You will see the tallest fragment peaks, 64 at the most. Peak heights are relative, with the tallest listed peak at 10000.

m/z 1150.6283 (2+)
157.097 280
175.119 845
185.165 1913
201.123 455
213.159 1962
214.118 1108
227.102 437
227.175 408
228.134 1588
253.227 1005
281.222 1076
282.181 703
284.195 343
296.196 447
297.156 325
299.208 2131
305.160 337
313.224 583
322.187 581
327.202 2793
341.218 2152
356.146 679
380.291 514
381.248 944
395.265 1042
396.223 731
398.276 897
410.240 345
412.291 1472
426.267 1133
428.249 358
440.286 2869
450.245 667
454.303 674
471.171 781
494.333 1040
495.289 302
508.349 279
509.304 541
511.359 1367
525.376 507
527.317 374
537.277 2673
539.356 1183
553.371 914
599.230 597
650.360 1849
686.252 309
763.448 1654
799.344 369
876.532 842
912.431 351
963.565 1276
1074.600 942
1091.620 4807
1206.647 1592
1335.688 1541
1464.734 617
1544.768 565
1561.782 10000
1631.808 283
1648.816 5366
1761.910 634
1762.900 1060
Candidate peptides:
#1 LVVGGLLSPEEDQSLLLSQFR [very high]
Molecular formula: C103H170N26O33
Intensity explained: 74%
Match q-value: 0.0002
Order taken from the database: L1-V2, V3-G5
Fragment assignments: 157.097 VG internal | 175.119 y1+ | 185.165 a2+ | 201.123 LS internal | 213.159 b2+ | 214.118 VGG internal | 227.102 PE internal | 227.175 LL internal | 228.134 GGL internal | 284.195 GLL internal | 305.160 y2-NH3+ | 322.187 y2+ | 327.202 VGGL internal | 341.218 GGLL internal | 356.146 PEE internal | 398.276 a5+ | 426.267 b5+ | 450.245 y3+ | 471.171 PEED internal | 511.359 a6+ | 537.277 y4+ | 539.356 b6+ | 599.230 PEEDQ internal | 650.360 y5+ | 763.448 y6+ | 876.532 y7+ | 963.565 y8+ | 1074.600 y9-NH3+ | 1091.620 y9+ | 1206.647 y10+ | 1335.688 y11+ | 1464.734 y12+ | 1544.768 y13-NH3+ | 1561.782 y13+ | 1648.816 y14+ | 1761.910 y15+ | 1762.900 y15+ M+1

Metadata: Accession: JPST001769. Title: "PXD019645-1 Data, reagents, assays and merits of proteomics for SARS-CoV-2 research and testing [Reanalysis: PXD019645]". Peptides were generated by digestion with trypsin. Source instrument: Orbitrap Fusion Lumos.